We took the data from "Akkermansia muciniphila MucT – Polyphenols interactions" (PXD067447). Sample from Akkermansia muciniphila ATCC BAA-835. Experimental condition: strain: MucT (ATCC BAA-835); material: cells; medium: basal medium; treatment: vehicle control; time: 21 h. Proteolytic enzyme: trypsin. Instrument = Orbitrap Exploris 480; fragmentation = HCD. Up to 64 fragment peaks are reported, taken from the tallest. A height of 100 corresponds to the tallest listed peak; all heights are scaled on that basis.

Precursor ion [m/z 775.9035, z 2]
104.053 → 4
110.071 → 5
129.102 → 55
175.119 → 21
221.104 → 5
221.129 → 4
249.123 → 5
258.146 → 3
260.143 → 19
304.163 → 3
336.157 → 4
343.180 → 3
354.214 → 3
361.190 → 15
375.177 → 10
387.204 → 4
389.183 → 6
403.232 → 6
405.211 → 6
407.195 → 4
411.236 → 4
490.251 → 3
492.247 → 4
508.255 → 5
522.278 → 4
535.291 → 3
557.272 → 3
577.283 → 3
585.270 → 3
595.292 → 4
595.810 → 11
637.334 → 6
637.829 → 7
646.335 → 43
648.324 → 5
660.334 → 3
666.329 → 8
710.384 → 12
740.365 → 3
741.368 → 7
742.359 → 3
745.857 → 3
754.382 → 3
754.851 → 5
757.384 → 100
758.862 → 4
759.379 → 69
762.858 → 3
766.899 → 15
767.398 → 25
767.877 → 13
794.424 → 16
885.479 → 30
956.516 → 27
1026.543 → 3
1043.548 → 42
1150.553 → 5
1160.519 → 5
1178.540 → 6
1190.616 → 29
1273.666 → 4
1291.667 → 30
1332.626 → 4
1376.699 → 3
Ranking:
1. MKTFSAKPQEVER (secure)
Elemental formula: C67H111N19O21S; Intensity explained: 68%; Source protein: Large ribosomal subunit protein uL13 (rplM, B2URH4); Position in protein: 1-13; Protein's organism: Akkermansia muciniphila; Neutral mass: 1549.792 Da
Identified fragments: 175.119 y(1); 304.163 y(2); 403.232 y(3); 660.334 y(5); 757.384 y(6); 885.479 y(7); 956.516 y(8); 1043.548 y(9); 522.278 y(9)++; 1190.616 y(10); 595.810 y(10)++; 1291.667 y(11); 646.335 y(11)++; 710.384 y(12)++; 260.143 b(2); 361.190 b(3); 508.255 b(4); 595.292 b(5); 666.329 b(6); 794.424 b(7); 1376.699 b(12); 740.365 y(6)-NH3; 637.334 y(11)-H2O++; 637.829 y(11)-NH3++; 343.180 b(3)-H2O; 490.251 b(4)-H2O; 577.283 b(5)-H2O; 648.324 b(6)-H2O; 766.899 prec-H2O++; 221.129 TF-CO internal; 249.123 TF internal; 336.157 TFS internal; 354.214 KPQ internal; 407.195 TFSA internal; 104.053 imm. M; 767.398 prec-H2O++ iso1